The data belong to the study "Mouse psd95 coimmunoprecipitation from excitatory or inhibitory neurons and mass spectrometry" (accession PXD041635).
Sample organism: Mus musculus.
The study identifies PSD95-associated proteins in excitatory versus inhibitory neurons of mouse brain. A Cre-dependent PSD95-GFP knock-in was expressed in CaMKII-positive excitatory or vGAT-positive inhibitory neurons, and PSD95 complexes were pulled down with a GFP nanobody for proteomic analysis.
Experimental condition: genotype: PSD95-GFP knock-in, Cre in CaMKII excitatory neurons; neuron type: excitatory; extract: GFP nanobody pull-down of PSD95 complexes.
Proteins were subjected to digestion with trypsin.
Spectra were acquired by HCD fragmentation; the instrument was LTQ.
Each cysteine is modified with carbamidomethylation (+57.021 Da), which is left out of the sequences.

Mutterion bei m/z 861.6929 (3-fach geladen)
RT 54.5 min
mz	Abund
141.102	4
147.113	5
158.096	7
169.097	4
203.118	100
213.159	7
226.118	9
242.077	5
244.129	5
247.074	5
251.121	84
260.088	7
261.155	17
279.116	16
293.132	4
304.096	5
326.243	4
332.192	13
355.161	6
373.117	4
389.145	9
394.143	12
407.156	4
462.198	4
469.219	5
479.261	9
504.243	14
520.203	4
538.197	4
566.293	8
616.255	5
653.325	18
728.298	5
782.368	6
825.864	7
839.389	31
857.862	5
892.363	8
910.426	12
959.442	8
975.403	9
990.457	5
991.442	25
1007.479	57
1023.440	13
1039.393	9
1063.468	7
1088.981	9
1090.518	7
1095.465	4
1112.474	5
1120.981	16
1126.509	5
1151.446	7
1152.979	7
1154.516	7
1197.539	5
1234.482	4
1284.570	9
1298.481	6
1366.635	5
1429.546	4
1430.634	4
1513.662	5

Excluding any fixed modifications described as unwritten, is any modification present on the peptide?
Yes. To report: oxidation on M10 and oxidation on M13.

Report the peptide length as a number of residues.
Length: 23 residues.

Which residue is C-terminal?
Lysine, symbol K.

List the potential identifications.
FMDGSPYAHM[Oxidation]FEM[Oxidation]PAGESSFANK (99%)

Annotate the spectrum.
| m/z | ion |
|---|---|
| 251.121 | a2 |
| 1007.479 | y10 |
| 839.389 | y8 |
| 991.442 | y18-CH4SO 2+ |
| 653.325 | y6 |
| 261.155 | y2 |
| 279.116 | b2 |
| 1120.981 | y21-CH4SO 2+ |
| 504.243 | y10 2+ |
| 332.192 | y3 |
| 1023.440 | y18 2+ |
| 910.426 | y9 |
| 394.143 | b3 |
| 479.261 | y4 |
| 226.118 | PAG internal |
| 566.293 | y5 |
| 825.864 | y15-CH4SO 2+ |
| 1090.518 | y11-CH4SO |
| 1154.516 | y11 |
| 260.088 | DGS internal |
| 1152.979 | y21 2+ |
| 1063.468 | y20-CH4SO 2+ |
| 355.161 | PAGE internal |
| 782.368 | y7 |
| 1513.662 | y14-CH4SO |
| 1366.635 | y13-CH4SO |
| 857.862 | y15 2+ |
| 990.457 | y10-NH3 |
| 242.077 | DGS-H2O internal |
| 147.113 | y1 |
| 247.074 | MD internal |
| 469.219 | PYAH internal |
| 244.129 | y2-NH3 |
| 304.096 | MDG internal |
| 616.255 | PYAHM[Oxidation] internal |
| 1430.634 | y13 |
| 141.102 | PA-CO internal |
| 169.097 | PA internal |
| 1095.465 | y20 2+ |
| 1429.546 | b12 |
| 538.197 | b5 |

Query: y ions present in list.
y1, y2, y3, y4, y5, y6, y7, y8, y9, y10, y11, y13, y15, y18, y20 and y21.

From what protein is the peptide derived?
Glutamate receptor ionotropic, NMDA 2B (Grin2b, Q01097), residues 1330 to 1352.